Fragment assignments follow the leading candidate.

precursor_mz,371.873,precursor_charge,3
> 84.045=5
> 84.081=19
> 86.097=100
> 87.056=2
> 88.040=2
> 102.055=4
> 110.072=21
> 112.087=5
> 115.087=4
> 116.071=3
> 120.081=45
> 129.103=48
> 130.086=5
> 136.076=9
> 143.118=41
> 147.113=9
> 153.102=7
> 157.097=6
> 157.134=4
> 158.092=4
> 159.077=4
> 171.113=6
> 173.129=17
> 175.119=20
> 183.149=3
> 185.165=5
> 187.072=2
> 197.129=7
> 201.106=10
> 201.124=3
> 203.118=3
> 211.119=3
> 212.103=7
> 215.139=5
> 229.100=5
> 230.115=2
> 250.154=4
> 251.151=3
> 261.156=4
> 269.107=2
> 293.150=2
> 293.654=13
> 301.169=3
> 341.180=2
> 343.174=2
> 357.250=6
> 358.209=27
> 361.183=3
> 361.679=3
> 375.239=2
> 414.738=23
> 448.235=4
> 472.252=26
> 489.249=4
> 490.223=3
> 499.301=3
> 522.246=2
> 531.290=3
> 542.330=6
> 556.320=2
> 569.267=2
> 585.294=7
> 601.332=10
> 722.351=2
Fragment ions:
* 84.05 = imm E-18
* 86.10 = imm L/I
* 88.04 = imm D
* 102.06 = imm E
* 112.09 = imm R-17
* 143.12 = a(2)
* 153.10 = b(2)-18
* 158.09 = y(1)-17
* 159.08 = int DA-28
* 171.11 = b(2)
* 173.13 = int VT-28
* 175.12 = y(1)
* 187.07 = int DA
* 201.12 = int VT
* 301.17 = y(5)(2+)
* 343.17 = int DAR
* 358.21 = y(3)-17
* 361.18 = b(7)-18(2+)
* 361.68 = b(7)-17(2+)
* 375.24 = y(3)
* 414.74 = y(7)(2+)
* 472.25 = y(8)(2+)
* 601.33 = y(5)
* 722.35 = b(7)-17
Peptide: GLDARPEVTR
Estimated probability: 99%
Runners-up: none found
PTMs: none; Calculated monoisotopic mass: 1112.5938 Da; Matched intensity: 52%; Bonds covered: 5 of 9; From protein: Cadherin-1 (Cdh1, P09803); Protein positions: 777-786; Observed mass: 1112.597 Da

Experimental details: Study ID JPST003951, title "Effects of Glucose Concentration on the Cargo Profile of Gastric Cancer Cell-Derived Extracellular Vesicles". Biological source: Mus musculus. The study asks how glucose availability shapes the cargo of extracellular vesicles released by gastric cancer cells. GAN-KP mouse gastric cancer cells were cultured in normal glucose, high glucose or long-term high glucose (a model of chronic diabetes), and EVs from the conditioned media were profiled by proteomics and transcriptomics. Sample conditions: strain: GAN-KP gastric cancer cells; material: extracellular vesicles from conditioned medium. Proteolysis was carried out with trypsin. Source instrument: Q Exactive.